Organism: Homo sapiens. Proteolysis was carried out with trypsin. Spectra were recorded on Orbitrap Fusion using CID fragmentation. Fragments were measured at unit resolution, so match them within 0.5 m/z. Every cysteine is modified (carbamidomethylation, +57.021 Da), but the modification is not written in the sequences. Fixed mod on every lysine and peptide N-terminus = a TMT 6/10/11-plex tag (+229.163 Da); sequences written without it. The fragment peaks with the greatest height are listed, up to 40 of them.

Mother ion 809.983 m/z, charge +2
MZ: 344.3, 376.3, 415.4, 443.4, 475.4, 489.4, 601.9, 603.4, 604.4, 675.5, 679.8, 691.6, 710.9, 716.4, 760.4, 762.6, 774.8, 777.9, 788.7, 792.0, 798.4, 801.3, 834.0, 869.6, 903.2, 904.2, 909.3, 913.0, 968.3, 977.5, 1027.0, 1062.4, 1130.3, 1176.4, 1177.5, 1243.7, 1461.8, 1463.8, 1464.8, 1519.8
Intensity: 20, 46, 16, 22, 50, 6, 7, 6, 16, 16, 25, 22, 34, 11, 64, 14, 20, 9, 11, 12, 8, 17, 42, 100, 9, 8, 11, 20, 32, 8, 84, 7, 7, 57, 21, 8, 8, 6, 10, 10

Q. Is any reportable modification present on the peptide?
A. No modifications to list.

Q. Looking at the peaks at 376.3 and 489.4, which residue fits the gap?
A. Taking the difference yields 113.1, in agreement with leucine or isoleucine (L/I), residue mass 113.1.

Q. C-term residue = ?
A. Lysine, symbol K.

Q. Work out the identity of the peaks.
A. 376.3: y1 +K; 489.4: y2 +L; 603.4: y3 +N; 716.4: y4 +L; 1176.4: y8; 344.3: b1 +N; 443.4: b2 +V; 1243.7: b9; 415.4: a2; 801.3: p-H2O++; 1177.5: y8 M+1

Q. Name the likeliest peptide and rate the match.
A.
* NVPFSELNLK: confident, 99%

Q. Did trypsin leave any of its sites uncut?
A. None were missed.